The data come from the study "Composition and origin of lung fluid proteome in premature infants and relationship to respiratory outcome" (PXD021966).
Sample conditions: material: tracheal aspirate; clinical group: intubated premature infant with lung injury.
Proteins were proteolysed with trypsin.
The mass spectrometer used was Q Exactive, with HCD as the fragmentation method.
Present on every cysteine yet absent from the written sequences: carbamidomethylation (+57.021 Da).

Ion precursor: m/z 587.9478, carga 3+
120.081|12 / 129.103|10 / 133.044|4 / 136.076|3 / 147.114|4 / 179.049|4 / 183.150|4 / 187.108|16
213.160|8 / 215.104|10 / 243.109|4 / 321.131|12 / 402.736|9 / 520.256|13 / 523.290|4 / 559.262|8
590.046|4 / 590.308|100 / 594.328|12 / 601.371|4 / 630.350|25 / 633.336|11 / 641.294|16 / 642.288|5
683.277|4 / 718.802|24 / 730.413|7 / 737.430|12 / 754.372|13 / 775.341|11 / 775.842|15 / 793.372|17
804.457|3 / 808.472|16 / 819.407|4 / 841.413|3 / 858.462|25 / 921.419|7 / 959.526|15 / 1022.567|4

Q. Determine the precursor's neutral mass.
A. Neutral mass = 3 × (m/z − 1.00728) = 1760.822 Da.

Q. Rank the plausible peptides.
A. KFSYDLSQCINQMK 99%

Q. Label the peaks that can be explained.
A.
imm. F	120.08
y(1)-H2O	129.10
imm. C(cam)	133.04
imm. Y	136.08
y(1)	147.11
y(4)	520.26
y(5)	633.34
b(5)	641.29
b(6)	754.37
y(6)	793.37
b(7)	841.41
y(7)	921.42